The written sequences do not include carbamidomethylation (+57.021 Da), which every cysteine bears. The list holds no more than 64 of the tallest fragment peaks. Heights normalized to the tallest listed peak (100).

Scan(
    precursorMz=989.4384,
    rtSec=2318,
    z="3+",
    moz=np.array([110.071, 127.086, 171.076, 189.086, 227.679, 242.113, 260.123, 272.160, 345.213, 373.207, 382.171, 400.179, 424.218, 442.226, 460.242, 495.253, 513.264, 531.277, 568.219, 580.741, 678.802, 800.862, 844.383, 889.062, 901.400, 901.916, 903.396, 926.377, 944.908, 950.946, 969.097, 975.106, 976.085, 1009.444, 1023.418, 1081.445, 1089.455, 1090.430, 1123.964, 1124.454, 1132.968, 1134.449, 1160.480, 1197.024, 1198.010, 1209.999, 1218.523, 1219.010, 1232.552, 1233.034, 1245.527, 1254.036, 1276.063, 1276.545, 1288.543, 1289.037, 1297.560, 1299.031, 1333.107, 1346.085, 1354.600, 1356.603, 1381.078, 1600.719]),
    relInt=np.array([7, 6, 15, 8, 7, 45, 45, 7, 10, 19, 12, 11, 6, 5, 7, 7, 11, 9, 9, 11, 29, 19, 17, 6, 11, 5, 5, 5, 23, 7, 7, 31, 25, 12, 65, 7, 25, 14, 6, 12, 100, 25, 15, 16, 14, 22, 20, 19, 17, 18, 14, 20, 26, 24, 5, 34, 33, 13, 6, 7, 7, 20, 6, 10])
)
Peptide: TSALSAK[Carbamyl]SCESNSPFPVHPGTAECCTK
Match confidence: 90%
Runners-up: n/a
Calculated monoisotopic mass: 2965.3004 Da
Bond coverage: 17 of 26
Protein match: Vitamin D-binding protein (GC, P02774)
Organism: Homo sapiens
Precursor neutral mass: 2965.293 Da
Ions assigned: 1132.968: y20 2+, 1023.418: y9, 260.123: b3, 242.113: b3-H2O, 1289.037: y23-NH3 2+, 1297.560: y23 2+, 678.802: y12 2+, 1089.455: y19 2+, 944.908: y17 2+, 1209.999: y21-NH3 2+, 1356.603: y12, 1218.523: y21 2+, 1254.036: y22 2+, 373.207: b4, 800.862: y14 2+, 844.383: y15 2+, 1160.480: y10, 171.076: b2-H2O, 1245.527: y22-NH3 2+, 1009.444: y18 2+, 1124.454: y20-NH3 2+, 580.741: y10 2+, 901.400: y16 2+, 513.264: b6-H2O, 345.213: a4, 1600.719: y14, 568.219: y4, 531.277: b6, 189.086: b2, 460.242: b5, 110.071: Imm-H, 272.160: internal SAL, 1123.964: y20-H2O 2+, 926.377: y8, 442.226: b5-H2O, 1288.543: y23-H2O 2+

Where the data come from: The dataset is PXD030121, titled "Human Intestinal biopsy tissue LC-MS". The biological source of the sample is Homo sapiens. Biopsy ground in liquid nitrogen, TCA/acetone precipitation, urea solubilisation, reduction/alkylation, trypsin digestion; EASY-nLC 1200 nanoflow LC, Orbitrap Exploris 480, label-free. Proteolysis was carried out with trypsin. Recorded with HCD fragmentation (instrument: Orbitrap Exploris 480).